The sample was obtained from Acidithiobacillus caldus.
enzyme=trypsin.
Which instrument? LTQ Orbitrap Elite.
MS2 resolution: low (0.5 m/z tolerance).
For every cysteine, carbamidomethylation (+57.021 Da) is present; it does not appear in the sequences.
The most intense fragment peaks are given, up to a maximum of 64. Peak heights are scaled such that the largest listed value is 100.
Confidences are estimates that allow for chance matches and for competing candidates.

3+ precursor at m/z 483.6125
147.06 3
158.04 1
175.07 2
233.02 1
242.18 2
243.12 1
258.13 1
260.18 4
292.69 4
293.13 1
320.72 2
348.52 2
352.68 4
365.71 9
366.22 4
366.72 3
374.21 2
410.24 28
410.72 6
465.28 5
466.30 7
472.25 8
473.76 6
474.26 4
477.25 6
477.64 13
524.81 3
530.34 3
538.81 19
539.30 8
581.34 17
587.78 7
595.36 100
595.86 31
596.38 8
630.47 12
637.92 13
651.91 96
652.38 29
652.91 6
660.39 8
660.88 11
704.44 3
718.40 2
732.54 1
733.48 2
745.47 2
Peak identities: y1+ = 147.06, y2-H2O+ = 242.18, y2+ = 260.18, b5++ = 352.68, b6++ = 410.24, p-H2O+++ = 477.64, b9++ = 538.81, b10++ = 595.36, y6+ = 630.47, b11++ = 651.91, b5+ = 704.44, y7+ = 745.47
First choice: VRRYEDGSLLIK
Match probability: 90%
Modified residues: none
Molecular formula: C64H109N19O19
Error: +0.7 ppm
Bonds covered: 5 of 11
Taxon: Acidithiobacillus caldus
Precursor neutral mass: 1447.816 Da
Residues the ladder does not order: V1-E5, G7-L9